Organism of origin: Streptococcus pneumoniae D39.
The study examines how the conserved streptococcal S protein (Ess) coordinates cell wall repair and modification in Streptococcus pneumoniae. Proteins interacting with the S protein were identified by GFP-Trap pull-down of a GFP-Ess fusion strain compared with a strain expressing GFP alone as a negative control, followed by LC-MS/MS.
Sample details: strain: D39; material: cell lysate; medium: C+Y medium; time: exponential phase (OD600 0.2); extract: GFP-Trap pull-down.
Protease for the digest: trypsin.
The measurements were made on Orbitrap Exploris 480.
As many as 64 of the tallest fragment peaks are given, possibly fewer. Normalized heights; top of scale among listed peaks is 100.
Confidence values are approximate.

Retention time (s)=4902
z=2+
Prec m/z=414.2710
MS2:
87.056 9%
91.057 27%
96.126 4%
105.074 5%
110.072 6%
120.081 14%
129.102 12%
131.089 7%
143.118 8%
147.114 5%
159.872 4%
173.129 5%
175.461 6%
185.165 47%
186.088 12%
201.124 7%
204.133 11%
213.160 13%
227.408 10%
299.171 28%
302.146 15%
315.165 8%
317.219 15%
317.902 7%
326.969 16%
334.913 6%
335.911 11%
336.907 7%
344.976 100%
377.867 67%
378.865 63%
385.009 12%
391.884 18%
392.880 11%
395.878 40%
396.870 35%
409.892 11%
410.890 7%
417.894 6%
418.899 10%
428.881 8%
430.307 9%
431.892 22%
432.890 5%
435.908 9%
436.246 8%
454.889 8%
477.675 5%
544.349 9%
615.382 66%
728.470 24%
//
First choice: VLANLLGK
Confidence in the match: 0.99
Could also be: none
Modifications: none | Chemical formula: C38H70N10O10 | Calculated monoisotopic mass: 826.5276 Da | Intensity explained: 28% | Bond coverage: 7 of 7 | Protein match: Phosphoenolpyruvate-protein phosphotransferase (ptsI, A0A0H2ZMY1) | Position in protein: 139-146 | Organism: Streptococcus pneumoniae | Order not shown by the fragments: none
Fragment assignments:
615.382 → y6
185.165 → a2
299.171 → internal LAN
728.470 → y7
317.219 → y3
213.160 → b2
129.102 → y1-H2O
204.133 → y2
430.307 → y4
544.349 → y5
87.056 → Imm-N
147.114 → y1